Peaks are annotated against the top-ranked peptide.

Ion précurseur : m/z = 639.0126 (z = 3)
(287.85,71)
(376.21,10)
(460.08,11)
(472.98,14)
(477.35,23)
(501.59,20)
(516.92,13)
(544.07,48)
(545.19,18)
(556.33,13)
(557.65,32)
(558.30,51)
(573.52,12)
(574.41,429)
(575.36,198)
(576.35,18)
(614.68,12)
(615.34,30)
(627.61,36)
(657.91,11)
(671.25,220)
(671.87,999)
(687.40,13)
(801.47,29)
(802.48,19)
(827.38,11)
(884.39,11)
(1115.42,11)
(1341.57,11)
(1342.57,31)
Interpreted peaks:
477.35: y2 +TK(tmt)
574.41: y3 +P
287.85: y3++
801.47: y5 +NI
557.65: b7++
671.25: b9++ +NI
575.36: y3 13C
802.48: y5 13C
Possible peptides:
#1 (tmt)-YPC(cam)FM(ox)GINIPTK(tmt): 90%
Chemical formula: C82[13C]8H141N17[15N]2O22S2 | Calculated monoisotopic mass: 1914.0149 Da | Explained intensity: 42% | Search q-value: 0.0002 | From protein: Amidophosphoribosyltransferase (PPAT, Q06203) | Position in protein: 424-435 | Species: Homo sapiens | Order not fixed by the main ion series: Y1-I7, N8-I9, T11-K12

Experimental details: The biological material was derived from Homo sapiens. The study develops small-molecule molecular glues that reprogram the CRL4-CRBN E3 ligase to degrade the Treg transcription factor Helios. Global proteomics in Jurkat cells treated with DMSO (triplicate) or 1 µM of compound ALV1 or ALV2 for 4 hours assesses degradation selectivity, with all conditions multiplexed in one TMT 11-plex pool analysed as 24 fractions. Conditions of this sample: run type: fraction series; strain: Jurkat; material: cells; health: T-cell acute lymphoblastic leukemia cell line; time: 4 hours; tmt channels: vehicle (DMSO) x3, ALV1 1 µM, ALV2 1 µM; fraction: 4. Digestion of the proteins employed trypsin. The instrument was Orbitrap Fusion Lumos, and the fragmentation method was CID. Low-resolution MS/MS; allow 0.5 m/z on fragment masses.